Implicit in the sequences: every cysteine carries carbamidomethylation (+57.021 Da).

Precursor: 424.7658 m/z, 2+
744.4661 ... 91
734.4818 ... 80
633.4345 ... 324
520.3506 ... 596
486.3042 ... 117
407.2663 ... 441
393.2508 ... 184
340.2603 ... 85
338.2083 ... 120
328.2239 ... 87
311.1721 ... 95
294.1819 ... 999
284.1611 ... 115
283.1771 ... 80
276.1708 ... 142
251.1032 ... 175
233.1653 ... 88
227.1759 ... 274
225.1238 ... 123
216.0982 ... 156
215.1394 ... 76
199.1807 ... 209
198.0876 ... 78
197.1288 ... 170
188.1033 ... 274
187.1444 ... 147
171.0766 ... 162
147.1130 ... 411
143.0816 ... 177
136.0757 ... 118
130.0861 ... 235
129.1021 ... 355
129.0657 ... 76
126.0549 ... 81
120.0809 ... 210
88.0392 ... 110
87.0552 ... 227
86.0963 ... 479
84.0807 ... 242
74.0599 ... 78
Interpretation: NTLLIFK
Confidence in the match: firm
Elemental formula: C41H69N9O10
Theoretical neutral mass: 847.5167 Da
Precursor error: +0.4 ppm
Share of listed intensity explained: 78%
Cleavages seen: 6 of 6
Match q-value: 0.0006
Measured neutral mass: 847.517 Da
Order not fixed by the main ion series: none
Fragment matches: [(147.1130, "y1"), (294.1819, "y2"), (407.2663, "y3"), (520.3506, "y4"), (633.4345, "y5"), (734.4818, "y6"), (216.0982, "b2"), (129.1021, "y1-H2O"), (130.0861, "y1-NH3"), (276.1708, "y2-H2O"), (198.0876, "b2-H2O"), (311.1721, "b3-H2O"), (87.0552, "a1"), (188.1033, "a2"), (187.1444, "int. TL-CO"), (197.1288, "int. TL-H2O"), (199.1807, "int. LL-CO"), (215.1394, "int. TL"), (227.1759, "int. LL"), (328.2239, "int. TLL"), (340.2603, "int. LLI"), (74.0599, "imm T"), (84.0807, "imm K-NH3"), (86.0963, "imm L/I"), (120.0809, "imm F")]

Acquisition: Species of origin: Lathyrus oleraceus. Cleaved with trypsin. Recorded on Orbitrap Eclipse.